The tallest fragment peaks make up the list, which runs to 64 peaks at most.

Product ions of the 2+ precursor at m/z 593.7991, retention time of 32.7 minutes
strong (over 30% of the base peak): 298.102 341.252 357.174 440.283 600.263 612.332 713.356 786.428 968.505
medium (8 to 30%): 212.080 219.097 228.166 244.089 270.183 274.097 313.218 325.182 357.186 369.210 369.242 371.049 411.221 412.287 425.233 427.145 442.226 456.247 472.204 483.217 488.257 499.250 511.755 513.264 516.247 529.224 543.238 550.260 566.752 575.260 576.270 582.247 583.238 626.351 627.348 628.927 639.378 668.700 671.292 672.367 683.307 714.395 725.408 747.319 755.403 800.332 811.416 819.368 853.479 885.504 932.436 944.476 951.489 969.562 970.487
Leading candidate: VGVIAGDLQDAE
Estimated probability: 55%
Annotation: 219.097 = y(2) | 357.174 = int. DLQ | 412.287 = a(5) | 440.283 = b(5) | 472.204 = int. DLQD | 575.260 = y(5) | 612.332 = b(7) | 725.408 = b(8) | 747.319 = y(7) | 800.332 = y(8)-H2O | 853.479 = b(9) | 951.489 = b(10)-NH3 | 968.505 = b(10)

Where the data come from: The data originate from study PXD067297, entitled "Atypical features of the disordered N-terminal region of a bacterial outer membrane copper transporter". The sample comes from Caulobacter vibrioides NA1000. Sample conditions: strain: NA1000; medium: PYE. Enzymatic digestion was performed using trypsin. Spectrometer: timsTOF Pro.